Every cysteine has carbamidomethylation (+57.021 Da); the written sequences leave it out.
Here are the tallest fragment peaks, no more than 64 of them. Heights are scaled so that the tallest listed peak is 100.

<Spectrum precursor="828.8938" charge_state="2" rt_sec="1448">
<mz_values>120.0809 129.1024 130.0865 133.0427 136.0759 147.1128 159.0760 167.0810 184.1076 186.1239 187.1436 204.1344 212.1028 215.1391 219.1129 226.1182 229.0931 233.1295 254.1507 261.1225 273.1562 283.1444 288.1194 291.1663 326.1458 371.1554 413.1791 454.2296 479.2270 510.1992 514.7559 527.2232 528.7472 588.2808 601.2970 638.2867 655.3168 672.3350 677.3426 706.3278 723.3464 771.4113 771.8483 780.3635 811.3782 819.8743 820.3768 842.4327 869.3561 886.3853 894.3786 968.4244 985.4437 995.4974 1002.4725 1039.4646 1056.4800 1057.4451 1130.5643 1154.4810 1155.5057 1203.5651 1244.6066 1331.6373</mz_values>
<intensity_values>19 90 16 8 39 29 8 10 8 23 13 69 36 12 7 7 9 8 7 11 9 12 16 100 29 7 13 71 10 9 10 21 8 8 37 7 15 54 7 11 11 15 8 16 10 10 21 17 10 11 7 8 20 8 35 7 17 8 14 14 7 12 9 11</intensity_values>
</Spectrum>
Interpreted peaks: 147.1128 y1 | 204.1344 y2 | 291.1663 y3 | 454.2296 y4 | 601.2970 y5 | 672.3350 y6 | 771.4113 y7 | 842.4327 y8 | 1002.4725 y9 | 1130.5643 y10 | 1244.6066 y11 | 1331.6373 y12 | 723.3464 y13++ | 780.3635 y14++ | 212.1028 b2 | 326.1458 b3 | 413.1791 b4 | 527.2232 b5 | 655.3168 b6 | 886.3853 b8 | 985.4437 b9 | 1056.4800 b10 | 528.7472 b10++ | 1203.5651 b11 | 129.1024 y1-H2O | 130.0865 y1-NH3 | 186.1239 y2-H2O | 273.1562 y3-H2O | 771.8483 y14-NH3++ | 510.1992 b5-NH3 | 638.2867 b6-NH3 | 869.3561 b8-NH3 | 968.4244 b9-NH3 | 1039.4646 b10-NH3 | 184.1076 a2 | 820.3768 precursor-NH3++ | 219.1129 int AF | 229.0931 int NN | 120.0809 imm F | 133.0427 imm C(cam) | 136.0759 imm Y
Top candidate: PNNSNKCAVAFYSGK
Confidence: confident
Other possibilities: none
Explained intensity: 82%
Backbone bonds with an ion: 14 of 14
Order taken from the database: none

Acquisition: Recorded for this sample: run type: standard. Fragmented using HCD. Origin: chemical peptide synthesis.